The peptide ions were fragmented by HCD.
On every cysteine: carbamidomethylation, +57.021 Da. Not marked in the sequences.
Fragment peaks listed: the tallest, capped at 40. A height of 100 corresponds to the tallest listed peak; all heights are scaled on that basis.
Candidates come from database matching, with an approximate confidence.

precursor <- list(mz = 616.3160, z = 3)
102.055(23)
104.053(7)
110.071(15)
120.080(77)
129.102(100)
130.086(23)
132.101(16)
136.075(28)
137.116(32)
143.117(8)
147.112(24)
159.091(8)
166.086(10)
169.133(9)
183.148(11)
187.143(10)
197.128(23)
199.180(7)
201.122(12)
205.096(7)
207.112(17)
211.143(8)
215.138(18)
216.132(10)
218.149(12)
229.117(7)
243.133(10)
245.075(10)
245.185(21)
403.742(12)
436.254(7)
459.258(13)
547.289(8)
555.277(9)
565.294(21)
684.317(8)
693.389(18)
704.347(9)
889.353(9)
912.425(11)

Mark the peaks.
147.112 y1, 218.149 y2, 436.254 y4, 565.294 y5, 693.389 y6, 403.742 y7++, 704.347 y12++, 555.277 b5, 684.317 b6, 912.425 b8, 129.102 y1-H2O, 130.086 y1-NH3, 201.122 y2-NH3, 547.289 y5-H2O, 459.258 y8-H2O++, 207.112 b2-H2O, 197.128 a2, 215.138 int. EL-CO, 216.132 int. SK, 229.117 int. LD, 243.133 int. EL, 245.075 int. DE, 102.055 Imm-E, 120.080 Imm-F

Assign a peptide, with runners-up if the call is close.
[Gln->pyro-Glu]-QISKDELDELKEAFAK [99%]

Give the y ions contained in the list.
y1, y2, y4, y5, y6, y7 and y12.